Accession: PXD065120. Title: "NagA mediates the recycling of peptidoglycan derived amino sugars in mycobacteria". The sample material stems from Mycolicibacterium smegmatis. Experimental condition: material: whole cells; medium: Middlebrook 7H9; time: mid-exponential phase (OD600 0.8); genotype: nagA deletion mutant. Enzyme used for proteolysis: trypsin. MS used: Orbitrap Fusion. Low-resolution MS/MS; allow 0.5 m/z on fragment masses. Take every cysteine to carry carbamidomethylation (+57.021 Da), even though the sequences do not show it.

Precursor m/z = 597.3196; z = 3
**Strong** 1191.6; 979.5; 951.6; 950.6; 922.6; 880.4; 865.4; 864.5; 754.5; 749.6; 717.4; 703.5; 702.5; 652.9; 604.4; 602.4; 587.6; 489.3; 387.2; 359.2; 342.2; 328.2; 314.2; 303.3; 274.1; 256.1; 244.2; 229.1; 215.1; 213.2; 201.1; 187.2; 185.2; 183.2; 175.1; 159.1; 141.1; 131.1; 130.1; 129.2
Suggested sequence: GTDIVLGGNVDFLADKR (0.99)
Elemental formula: C78H128N22O26 | Theoretical neutral mass: 1788.9370 Da | Mass error: -0.0 ppm | Share of listed intensity explained: 43% | Protein's organism: Mycolicibacterium smegmatis | Precursor neutral mass: 1788.937 Da | Residues whose order the peaks leave open: G1-T2, G7-V10, A14-D15
Annotated peaks: 141.1 (b2-H2O); 159.1 (b2); 175.1 (y1); 274.1 (b3); 303.3 (y2); 387.2 (b4); 489.3 (y4); 587.6 (y11-H2O++); 602.4 (y5); 652.9 (y12++); 702.5 (y13++); 749.6 (y6); 864.5 (y7); 865.4 (y7 isotope); 1191.6 (y11)